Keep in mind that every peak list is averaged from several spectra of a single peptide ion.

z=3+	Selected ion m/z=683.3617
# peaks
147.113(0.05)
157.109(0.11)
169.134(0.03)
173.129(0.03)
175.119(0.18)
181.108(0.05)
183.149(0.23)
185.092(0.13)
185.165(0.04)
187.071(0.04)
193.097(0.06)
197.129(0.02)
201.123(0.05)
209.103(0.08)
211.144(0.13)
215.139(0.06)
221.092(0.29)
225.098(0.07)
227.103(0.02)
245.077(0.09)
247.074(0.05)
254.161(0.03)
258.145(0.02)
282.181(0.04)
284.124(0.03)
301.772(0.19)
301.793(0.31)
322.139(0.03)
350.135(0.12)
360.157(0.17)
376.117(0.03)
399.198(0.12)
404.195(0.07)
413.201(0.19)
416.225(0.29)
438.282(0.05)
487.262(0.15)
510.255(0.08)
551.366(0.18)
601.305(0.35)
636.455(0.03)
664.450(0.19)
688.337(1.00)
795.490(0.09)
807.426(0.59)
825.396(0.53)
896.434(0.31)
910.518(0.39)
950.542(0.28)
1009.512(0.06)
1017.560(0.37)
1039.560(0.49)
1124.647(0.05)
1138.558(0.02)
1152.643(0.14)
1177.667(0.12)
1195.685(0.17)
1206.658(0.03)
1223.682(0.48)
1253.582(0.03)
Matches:
* RPALILMDELAHSNAPGSR, firm, 99%
Modified residues: none; Formula: C87H146N28O27S; Bonds covered: 14 of 18; Protein: Sensor protein KdpD (kdpD, P21865); Position in protein: 102-120; Protein's organism: Escherichia coli; Stretches of unproven order: R1-P2, A3-L4, P16-S18
Fragment matches: 688.337 is y7, 825.396 is y8, 1039.560 is b9, 1223.682 is b11, 910.518 is b8, 601.305 is y6, 896.434 is y9, 416.225 is y4, 413.201 is y8^2, 664.450 is b6, 175.119 is y1, 551.366 is b5, 1195.685 is a11, 360.157 is int(LMD), 487.262 is y5, 1152.643 is b10, 399.198 is y4-17, 157.109 is y1-18, 245.077 is int(DE), 795.490 is b7, 209.103 is int(AH), 404.195 is y8-18^2, 225.098 is int(HS), 1009.512 is y10, 438.282 is b4, 1124.647 is a10, 247.074 is int(MD), 181.108 is int(AH-28), 282.181 is int(PAL), 376.117 is int(MDE), 254.161 is b2, 1253.582 is y12, 1206.658 is b11-17, 636.455 is a6, 1138.558 is y11

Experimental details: Sample species: Escherichia coli. Fragmentation by HCD.